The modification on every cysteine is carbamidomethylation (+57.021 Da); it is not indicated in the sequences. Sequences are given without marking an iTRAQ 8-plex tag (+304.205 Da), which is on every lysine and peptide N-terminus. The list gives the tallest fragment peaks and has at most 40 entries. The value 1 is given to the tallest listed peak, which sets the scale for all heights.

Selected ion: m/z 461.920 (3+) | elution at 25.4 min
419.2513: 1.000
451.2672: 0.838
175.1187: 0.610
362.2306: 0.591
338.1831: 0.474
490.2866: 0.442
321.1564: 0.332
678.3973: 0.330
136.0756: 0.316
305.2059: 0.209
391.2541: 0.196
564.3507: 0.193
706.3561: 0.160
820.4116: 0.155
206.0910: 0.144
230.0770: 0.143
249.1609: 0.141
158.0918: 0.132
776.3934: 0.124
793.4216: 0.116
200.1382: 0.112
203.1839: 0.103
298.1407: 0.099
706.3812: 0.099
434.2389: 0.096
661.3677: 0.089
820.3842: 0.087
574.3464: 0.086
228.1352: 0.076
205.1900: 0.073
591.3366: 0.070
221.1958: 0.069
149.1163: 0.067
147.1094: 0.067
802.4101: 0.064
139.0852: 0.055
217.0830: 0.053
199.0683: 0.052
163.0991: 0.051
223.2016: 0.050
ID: GGATDNILYR [99%]
Chemical formula: C53[13C]7H98N17[15N]O19
Intensity explained: 82%
Bonds covered: 9 of 9
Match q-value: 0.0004
Order not fixed by the main ion series: none
Assignments: 175.1187 -> y1 | 338.1831 -> y2 | 451.2672 -> y3 | 564.3507 -> y4 | 678.3973 -> y5 | 793.4216 -> y6 | 362.2306 -> b1 | 419.2513 -> b2 | 490.2866 -> b3 | 591.3366 -> b4 | 706.3561 -> b5 | 820.4116 -> b6 | 158.0918 -> y1-17 | 321.1564 -> y2-17 | 434.2389 -> y3-17 | 661.3677 -> y5-17 | 776.3934 -> y6-17 | 802.4101 -> b6-18 | 391.2541 -> a2 | 200.1382 -> int. NI-28 | 217.0830 -> int. TD | 228.1352 -> int. NI | 230.0770 -> int. DN | 136.0756 -> imm Y

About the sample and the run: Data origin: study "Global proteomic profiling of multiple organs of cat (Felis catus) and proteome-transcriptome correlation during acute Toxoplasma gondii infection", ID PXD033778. The origin of the sample is Felis catus. The sample: time: 7 days post-infection. For digestion, trypsin was used. Instrument used: TripleTOF 5600.